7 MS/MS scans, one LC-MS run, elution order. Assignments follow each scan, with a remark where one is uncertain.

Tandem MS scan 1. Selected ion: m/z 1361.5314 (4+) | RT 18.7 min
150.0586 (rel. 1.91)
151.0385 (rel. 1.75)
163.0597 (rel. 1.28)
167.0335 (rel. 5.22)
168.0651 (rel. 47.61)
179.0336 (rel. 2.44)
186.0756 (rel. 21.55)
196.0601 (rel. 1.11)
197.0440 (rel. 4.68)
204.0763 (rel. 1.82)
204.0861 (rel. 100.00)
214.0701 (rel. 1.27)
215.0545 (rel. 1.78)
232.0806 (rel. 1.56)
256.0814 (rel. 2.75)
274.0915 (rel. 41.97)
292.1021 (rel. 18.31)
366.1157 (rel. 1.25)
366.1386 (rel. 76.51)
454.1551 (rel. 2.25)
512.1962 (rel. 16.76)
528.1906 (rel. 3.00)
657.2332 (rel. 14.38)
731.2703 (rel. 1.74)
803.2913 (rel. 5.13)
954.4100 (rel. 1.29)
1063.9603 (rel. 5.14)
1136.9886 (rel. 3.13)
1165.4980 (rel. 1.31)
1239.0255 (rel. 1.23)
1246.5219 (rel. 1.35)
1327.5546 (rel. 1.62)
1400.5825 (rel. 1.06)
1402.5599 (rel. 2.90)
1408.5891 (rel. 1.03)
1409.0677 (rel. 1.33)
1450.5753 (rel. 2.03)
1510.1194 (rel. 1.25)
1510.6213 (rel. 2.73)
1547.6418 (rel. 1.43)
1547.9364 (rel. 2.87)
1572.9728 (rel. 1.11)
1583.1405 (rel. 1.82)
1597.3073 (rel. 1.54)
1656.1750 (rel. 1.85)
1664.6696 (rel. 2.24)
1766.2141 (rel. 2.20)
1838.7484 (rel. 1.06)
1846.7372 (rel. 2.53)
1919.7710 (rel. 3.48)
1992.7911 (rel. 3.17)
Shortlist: not identified

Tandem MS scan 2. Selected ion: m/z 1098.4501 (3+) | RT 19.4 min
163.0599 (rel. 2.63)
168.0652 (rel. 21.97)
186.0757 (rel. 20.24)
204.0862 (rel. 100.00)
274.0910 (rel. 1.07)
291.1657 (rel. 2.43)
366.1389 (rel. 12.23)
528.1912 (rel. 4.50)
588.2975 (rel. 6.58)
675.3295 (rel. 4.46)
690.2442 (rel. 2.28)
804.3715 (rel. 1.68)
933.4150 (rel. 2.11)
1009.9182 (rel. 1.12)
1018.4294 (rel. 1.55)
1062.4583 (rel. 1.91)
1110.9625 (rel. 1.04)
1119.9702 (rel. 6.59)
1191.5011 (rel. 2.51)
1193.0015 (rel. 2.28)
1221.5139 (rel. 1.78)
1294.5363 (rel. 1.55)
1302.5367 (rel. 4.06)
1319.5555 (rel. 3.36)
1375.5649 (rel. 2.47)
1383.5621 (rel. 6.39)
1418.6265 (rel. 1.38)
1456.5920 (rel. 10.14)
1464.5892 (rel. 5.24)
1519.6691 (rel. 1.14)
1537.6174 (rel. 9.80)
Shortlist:
* ENGTDTVQEEEESPAEGSK plus an N-glycan near 1257 Da; its composition is open (confidence 0.90)
Assigned peaks: oxonium HexNAc-2H2O (168.0652); oxonium HexNAc-H2O (186.0757); oxonium HexNAc (204.0862); y3 (291.1657); oxonium HexHexNAc (366.1389); oxonium Hex2HexNAc (528.1912); y6 (588.2975); y7 (675.3295); y8 (804.3715); y9 (933.4150); Y0^2 (1018.4294); y10 (1062.4583); Y1^2 (1119.9702); y11 (1191.5011); Y2^2 (1221.5139); y12-17 (1302.5367); y12 (1319.5555); Y4^2 (1383.5621); y13 (1418.6265); Y5^2 (1464.5892); y14 (1519.6691)

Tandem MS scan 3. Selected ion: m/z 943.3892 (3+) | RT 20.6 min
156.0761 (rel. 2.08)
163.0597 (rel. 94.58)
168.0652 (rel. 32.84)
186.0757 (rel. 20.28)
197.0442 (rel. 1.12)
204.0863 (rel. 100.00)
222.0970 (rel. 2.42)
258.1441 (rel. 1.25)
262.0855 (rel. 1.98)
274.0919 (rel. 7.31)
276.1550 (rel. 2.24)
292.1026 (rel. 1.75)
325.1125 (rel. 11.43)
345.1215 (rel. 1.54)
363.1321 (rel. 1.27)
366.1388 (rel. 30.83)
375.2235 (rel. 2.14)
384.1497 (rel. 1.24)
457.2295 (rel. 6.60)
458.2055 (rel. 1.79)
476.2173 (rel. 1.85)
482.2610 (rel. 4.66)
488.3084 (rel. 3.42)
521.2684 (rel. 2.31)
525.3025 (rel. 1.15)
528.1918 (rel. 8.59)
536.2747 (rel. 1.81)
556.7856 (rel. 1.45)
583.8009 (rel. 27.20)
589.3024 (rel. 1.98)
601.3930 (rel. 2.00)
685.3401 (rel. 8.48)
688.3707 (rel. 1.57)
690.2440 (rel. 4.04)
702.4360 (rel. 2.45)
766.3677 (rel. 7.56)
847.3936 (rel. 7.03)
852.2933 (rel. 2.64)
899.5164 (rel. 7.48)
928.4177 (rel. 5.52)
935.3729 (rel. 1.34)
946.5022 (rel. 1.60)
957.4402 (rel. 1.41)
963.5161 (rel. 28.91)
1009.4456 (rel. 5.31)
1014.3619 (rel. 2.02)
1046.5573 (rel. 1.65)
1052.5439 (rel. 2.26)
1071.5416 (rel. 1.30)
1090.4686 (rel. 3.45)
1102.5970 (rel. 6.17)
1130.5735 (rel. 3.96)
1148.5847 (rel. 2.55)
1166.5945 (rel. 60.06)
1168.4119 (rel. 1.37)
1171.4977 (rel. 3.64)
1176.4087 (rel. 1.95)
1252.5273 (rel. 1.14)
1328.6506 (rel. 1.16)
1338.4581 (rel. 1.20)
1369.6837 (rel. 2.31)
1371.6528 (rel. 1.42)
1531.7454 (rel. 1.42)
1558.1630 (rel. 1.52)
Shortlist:
* NM[Oxidation]TLLVEK carrying about 1865 Da of N-glycan of unsettled composition (confidence 0.90)
Assigned peaks: oxonium HexNAc-2H2O (168.0652); oxonium HexNAc-H2O (186.0757); oxonium HexNAc (204.0863); y2-18 (258.1441); b2 (262.0855); y2 (276.1550); b3-18 (345.1215); b3 (363.1321); oxonium HexHexNAc (366.1388); y3 (375.2235); Y2^3 (457.2295); b4-18 (458.2055); b4 (476.2173); Y0^2 (482.2610); y4 (488.3084); b5-64 (525.3025); oxonium Hex2HexNAc (528.1918); Y1^2 (583.8009); b5 (589.3024); y5 (601.3930); Y2^2 (685.3401); b6 (688.3707); y6 (702.4360); Y3^2 (766.3677); Y4^2 (847.3936); Y5^2 (928.4177); Y0 (963.5161); Y1 (1166.5945); Y2 (1369.6837)

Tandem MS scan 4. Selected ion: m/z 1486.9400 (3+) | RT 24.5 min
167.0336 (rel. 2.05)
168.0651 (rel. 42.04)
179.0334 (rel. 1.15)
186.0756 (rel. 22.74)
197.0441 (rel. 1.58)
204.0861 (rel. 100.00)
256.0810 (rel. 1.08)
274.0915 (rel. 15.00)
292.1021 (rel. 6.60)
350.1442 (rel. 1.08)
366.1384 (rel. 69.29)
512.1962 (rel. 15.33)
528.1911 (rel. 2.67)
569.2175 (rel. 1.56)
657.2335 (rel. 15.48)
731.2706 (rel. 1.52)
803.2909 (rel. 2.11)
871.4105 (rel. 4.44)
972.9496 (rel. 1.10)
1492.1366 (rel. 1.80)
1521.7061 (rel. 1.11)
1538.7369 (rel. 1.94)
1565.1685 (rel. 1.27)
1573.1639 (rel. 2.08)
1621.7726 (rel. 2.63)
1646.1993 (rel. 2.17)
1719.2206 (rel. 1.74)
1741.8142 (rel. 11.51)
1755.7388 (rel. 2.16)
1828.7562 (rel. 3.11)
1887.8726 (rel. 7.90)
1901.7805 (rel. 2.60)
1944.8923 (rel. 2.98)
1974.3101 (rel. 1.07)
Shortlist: no reliable match

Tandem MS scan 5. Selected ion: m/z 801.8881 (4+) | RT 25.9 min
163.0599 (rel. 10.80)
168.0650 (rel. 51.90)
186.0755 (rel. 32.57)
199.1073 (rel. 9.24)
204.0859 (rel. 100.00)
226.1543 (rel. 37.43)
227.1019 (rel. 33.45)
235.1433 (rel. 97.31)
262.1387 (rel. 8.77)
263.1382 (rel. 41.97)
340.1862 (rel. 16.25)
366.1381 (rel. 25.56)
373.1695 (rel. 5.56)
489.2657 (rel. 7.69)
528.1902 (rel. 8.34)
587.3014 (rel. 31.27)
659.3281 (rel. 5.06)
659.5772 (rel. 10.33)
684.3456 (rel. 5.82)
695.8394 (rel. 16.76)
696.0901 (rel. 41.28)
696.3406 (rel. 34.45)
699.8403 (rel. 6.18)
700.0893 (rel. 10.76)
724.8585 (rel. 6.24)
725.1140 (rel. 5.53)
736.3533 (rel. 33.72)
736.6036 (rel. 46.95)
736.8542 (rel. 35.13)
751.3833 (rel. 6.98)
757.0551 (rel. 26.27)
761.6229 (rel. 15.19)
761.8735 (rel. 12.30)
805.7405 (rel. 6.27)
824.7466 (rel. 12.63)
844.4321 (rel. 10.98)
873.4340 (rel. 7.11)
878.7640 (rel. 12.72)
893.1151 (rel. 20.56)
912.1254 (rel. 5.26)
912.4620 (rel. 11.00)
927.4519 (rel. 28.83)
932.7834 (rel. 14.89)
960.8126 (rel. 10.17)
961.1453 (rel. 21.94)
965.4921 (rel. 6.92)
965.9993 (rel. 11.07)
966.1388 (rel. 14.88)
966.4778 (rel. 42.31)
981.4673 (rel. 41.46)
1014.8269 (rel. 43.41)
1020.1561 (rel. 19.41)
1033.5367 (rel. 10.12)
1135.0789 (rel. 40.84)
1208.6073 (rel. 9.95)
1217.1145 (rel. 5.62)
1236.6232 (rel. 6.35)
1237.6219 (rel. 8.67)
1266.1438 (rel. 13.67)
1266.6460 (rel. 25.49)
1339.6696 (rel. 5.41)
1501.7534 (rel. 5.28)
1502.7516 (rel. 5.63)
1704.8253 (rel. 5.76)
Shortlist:
* VYPELPKPSISSN[Glycan:HexNAc2Hex2Fuc1]NSKPVEDK (confidence 0.90)
Formula: C137H222N28O59
Assigned peaks: oxonium HexNAc-2H2O (168.0650); oxonium HexNAc-H2O (186.0755); int PE-28 (199.1073); oxonium HexNAc (204.0859); int PK (226.1543); int PE (227.1019); a2 (235.1433); y2 (262.1387); b2 (263.1382); int PEL (340.1862); oxonium HexHexNAc (366.1381); y3-18 (373.1695); oxonium Hex2HexNAc (528.1902); y5 (587.3014); y12^2 (659.3281); Y2^4 (684.3456); Y3^4 (724.8585); Y3^4+i (725.1140); Y1^3 (844.4321); Y1+Fuc^3 (893.1151); Y2^3 (912.1254); Y2^3+i (912.4620); Y2+Fuc^3 (960.8126); Y2+Fuc^3+i (961.1453); Y3^3 (966.1388); Y3^3+i (966.4778); Y4^3 (1020.1561); y19^2 (1033.5367); Y1^2 (1266.1438); Y1^2+i (1266.6460); y14 (1501.7534); y14+i (1502.7516)

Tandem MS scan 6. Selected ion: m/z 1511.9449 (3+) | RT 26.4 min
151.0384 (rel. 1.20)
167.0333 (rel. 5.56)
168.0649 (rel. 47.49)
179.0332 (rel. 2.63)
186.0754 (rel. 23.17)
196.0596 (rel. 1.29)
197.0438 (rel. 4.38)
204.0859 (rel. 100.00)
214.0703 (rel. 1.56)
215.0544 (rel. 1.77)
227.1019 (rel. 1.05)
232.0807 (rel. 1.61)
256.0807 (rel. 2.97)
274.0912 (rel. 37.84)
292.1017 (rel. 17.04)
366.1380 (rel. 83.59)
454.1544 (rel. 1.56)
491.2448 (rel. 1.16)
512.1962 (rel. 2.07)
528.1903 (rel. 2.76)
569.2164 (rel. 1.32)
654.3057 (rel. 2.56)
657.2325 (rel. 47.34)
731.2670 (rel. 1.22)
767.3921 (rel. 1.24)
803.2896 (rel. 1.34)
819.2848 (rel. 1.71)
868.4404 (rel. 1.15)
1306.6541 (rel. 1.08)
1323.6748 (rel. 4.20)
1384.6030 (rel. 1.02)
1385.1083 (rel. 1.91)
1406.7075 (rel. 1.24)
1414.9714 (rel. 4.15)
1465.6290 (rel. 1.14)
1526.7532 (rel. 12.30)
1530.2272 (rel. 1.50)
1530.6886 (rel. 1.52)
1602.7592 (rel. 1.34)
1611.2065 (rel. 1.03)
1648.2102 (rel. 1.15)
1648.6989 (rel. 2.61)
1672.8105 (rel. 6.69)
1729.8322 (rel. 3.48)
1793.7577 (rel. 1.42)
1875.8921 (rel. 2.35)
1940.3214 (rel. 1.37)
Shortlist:
* IVN[Glycan:HexNAc6Hex6Fuc1NeuAc3]ETLYENTK (confidence 0.90)
Formula: C181H293N23O109
Assigned peaks: oxonium HexNAc-2H2O (168.0649); oxonium HexNAc-H2O (186.0754); oxonium HexNAc (204.0859); oxonium NeuAc-H2O (274.0912); oxonium NeuAc (292.1017); oxonium HexHexNAc (366.1380); y4 (491.2448); oxonium HexHexNAcFuc (512.1962); oxonium Hex2HexNAc (528.1903); y5 (654.3057); oxonium HexHexNAcNeuAc (657.2325); y6 (767.3921); y7 (868.4404); Y0 (1323.6748); Y1 (1526.7532); Y1+Fuc (1672.8105); Y2 (1729.8322); Y2+Fuc (1875.8921)

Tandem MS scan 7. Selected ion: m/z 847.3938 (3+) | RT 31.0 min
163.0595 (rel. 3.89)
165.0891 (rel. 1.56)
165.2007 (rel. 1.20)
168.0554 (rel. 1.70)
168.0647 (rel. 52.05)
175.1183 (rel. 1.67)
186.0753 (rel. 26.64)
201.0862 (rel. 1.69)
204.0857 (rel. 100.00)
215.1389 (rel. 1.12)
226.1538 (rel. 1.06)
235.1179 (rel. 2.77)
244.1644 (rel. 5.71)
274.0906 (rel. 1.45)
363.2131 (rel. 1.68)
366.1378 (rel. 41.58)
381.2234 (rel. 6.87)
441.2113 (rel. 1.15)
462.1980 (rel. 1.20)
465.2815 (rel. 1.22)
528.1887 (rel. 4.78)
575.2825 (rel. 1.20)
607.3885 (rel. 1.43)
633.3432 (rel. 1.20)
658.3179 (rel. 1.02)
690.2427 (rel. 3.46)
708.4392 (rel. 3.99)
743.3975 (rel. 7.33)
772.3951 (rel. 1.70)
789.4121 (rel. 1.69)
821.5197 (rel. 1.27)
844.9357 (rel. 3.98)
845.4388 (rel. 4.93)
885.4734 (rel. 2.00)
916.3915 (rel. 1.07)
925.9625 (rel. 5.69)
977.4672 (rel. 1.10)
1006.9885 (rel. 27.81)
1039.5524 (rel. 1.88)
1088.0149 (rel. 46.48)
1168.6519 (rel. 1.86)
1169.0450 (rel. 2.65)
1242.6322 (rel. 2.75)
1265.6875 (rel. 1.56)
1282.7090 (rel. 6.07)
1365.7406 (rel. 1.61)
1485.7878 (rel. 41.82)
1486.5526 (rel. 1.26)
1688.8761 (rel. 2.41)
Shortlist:
* AEFN[Glycan:HexNAc3Hex4]ITLIHPK (confidence 0.90)
Formula: C108H174N18O51
Assigned peaks: oxonium HexNAc-2H2O (168.0647); oxonium HexNAc-H2O (186.0753); b2 (201.0862); oxonium HexNAc (204.0857); int IT (215.1389); y2-18 (226.1538); int HP (235.1179); y2 (244.1644); y3-18 (363.2131); oxonium HexHexNAc (366.1378); y3 (381.2234); b4 (462.1980); int TLIH (465.2815); oxonium Hex2HexNAc (528.1887); b5 (575.2825); y5 (607.3885); b6-18 (658.3179); y6 (708.4392); Y1^2 (743.3975); b7 (789.4121); y7 (821.5197); Y2^2 (844.9357); Y2^2+i (845.4388); b8-17 (885.4734); Y3^2 (925.9625); Y4^2 (1006.9885); b9 (1039.5524); Y5^2 (1088.0149); Y0 (1282.7090); Y1 (1485.7878); Y2 (1688.8761)

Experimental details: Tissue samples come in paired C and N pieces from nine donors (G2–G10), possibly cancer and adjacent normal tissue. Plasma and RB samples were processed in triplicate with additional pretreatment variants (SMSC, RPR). The peptides come from proteins digested with trypsin. Spectra were acquired by HCD fragmentation.